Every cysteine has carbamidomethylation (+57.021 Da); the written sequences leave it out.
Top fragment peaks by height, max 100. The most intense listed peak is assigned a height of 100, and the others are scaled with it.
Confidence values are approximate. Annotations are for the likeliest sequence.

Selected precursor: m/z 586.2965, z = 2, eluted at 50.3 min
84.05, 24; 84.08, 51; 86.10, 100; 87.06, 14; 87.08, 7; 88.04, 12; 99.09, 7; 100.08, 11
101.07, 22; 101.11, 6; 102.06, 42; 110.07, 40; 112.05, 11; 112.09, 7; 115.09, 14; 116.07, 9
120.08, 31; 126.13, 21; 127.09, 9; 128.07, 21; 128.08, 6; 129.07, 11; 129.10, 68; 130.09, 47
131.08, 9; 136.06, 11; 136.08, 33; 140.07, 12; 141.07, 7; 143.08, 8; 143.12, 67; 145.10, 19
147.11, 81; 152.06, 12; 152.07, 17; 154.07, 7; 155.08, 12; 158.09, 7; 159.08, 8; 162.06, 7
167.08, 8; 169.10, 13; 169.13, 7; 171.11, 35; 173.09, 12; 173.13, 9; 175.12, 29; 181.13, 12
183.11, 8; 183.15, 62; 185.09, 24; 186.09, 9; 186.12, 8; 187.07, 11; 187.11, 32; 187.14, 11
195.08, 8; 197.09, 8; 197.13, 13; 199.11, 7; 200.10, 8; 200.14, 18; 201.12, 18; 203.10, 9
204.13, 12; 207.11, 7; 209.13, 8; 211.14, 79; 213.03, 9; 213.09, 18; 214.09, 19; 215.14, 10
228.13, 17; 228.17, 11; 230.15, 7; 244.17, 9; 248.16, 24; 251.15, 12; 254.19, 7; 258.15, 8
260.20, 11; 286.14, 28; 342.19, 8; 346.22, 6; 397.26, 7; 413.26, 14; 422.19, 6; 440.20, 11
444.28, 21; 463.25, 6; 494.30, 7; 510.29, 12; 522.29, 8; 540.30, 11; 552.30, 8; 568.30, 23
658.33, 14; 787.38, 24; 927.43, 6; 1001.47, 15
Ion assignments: 84.05 immonium E-H2O; 84.08 immonium K-NH3; 86.10 immonium L/I; 88.04 immonium D; 101.11 immonium K; 102.06 immonium E; 110.07 immonium H; 129.10 y1-H2O; 130.09 y1-NH3; 143.12 a2; 147.11 y1; 171.11 b2; 258.15 a3; 260.20 y2; 286.14 b3; 397.26 y3; 658.33 y5; 787.38 y6; 1001.47 y8
Peptide matches:
1. GLDVECTHLK (secure)
Modifications: only the fixed ones | Monoisotopic mass: 1170.5703 Da | Error: +6.9 ppm | Cleavages seen: 7 of 9 | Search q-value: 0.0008 | Protein: Argonaute protein hrde-1 (hrde-1, Q09249) | Position in protein: 400-409 | Order not shown by the fragments: G1-L2, C6-T7

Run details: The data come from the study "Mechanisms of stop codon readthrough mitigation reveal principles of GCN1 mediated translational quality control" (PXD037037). Species listed for the study: Caenorhabditis elegans and Homo sapiens. Protein digestion was performed with trypsin. Acquisition details: instrument Q Exactive HF, fragmentation HCD.